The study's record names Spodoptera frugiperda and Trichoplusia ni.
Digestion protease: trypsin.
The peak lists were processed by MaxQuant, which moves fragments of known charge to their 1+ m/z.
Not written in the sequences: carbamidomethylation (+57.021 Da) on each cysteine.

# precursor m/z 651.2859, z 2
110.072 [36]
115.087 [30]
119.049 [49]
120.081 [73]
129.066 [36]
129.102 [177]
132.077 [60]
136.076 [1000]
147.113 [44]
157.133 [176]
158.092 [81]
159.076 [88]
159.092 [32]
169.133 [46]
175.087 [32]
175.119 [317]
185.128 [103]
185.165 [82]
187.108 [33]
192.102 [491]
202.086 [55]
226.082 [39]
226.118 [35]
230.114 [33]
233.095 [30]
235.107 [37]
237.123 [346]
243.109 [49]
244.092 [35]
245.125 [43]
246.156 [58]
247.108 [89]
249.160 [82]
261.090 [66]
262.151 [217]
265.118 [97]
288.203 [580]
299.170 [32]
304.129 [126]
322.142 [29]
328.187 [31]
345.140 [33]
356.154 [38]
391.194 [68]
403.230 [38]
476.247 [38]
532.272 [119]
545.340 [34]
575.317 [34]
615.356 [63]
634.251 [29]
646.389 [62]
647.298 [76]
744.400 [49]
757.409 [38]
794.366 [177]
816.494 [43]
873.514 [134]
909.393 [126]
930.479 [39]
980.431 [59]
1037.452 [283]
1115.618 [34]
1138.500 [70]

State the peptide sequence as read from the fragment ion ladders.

The precursor sits at m/z 651.2859 with charge 2+, so the neutral mass is 1300.557 Da.

Start at 19.018 (water plus a proton) and follow the y series from the C-terminus:
y1 175.119: +156.101 = R
y2 288.203: +113.084 = L/I
y3 403.230: +115.027 = D
y4 532.272: +129.042 = E
y5 647.298: +115.026 = D
y6 794.366: +147.068 = F
y7 909.393: +115.027 = D
y8 980.431: +71.038 = A
y9 1037.452: +57.021 = G
y10 1138.500: +101.048 = T
Remaining mass between the last y ion and MH+: 163.06 = Y

b series (read from the N-terminus; start 1.007, a proton):
b2 265.118: +264.111 = a mass that would fit T + Y
b3 322.142: +57.024 = G

The matching sequence is YTGADFDEDLR, which has a calculated mass of 1300.557 Da. These steps cannot tell L from I.

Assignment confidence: almost certain
Fragment assignments: 120.081 (F immonium), 129.066 (internal GA), 136.076 (Y immonium), 158.092 (y1-NH3), 159.076 (internal TG), 175.119 (y1), 230.114 (internal TGA), 237.123 (a2), 244.092 (internal GAD), 247.108 (b2-H2O), 265.118 (b2), 288.203 (y2), 304.129 (b3-H2O), 322.142 (b3), 345.140 (internal TGAD), 403.230 (y3), 532.272 (y4), 647.298 (y5), 794.366 (y6), 909.393 (y7), 980.431 (y8), 1037.452 (y9), 1138.500 (y10)